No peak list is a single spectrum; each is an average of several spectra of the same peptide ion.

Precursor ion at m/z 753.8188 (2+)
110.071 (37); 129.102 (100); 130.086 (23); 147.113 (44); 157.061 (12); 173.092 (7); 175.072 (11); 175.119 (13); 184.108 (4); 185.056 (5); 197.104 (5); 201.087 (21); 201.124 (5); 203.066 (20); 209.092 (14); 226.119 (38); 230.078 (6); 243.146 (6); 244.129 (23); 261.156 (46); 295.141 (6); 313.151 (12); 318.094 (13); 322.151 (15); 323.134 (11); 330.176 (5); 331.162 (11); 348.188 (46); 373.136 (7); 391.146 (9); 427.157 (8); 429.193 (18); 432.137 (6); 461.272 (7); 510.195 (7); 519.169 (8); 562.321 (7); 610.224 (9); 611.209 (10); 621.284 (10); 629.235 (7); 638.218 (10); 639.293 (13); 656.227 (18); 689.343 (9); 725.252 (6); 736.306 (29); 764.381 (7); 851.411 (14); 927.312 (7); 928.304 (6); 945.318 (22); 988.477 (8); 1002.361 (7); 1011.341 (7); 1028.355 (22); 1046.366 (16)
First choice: SDDNSHSSDTISNK (0.99)
Formula: C57H91N19O29
Calculated monoisotopic mass: 1505.6230 Da
Intensity explained: 67%
Backbone bonds with an ion: 11 of 13
Protein match: Magnesium and cobalt efflux protein CorC (corC, P0AE78)
Protein positions: 2-15
Marked peaks: y_1 147.113, y_2 261.156, y_3 348.188, y_4 461.272, y_5 562.321, y_7 764.381, y_8 851.411, y_9 988.477, b_2 203.066, b_3 318.094, b_4 432.137, b_5 519.169, b_6 656.227, b_9 945.318, b_10 1046.366, y_1-H2O 129.102, y_1-NH3 130.086, y_2-H2O 243.146, y_2-NH3 244.129, y_3-H2O 330.176, y_3-NH3 331.162, b_2-H2O 185.056, b_6-H2O 638.218, b_7-H2O 725.252, b_9-H2O 927.312, b_10-H2O 1028.355, a_2 175.072, internal-IS 201.124, internal-DN 230.078, internal-SSDT 391.146, internal-HSSD 427.157, immonium H 110.071, b_9-H2O isotope 928.304

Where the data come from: The biological material was derived from Escherichia coli. Spectra were acquired by HCD fragmentation.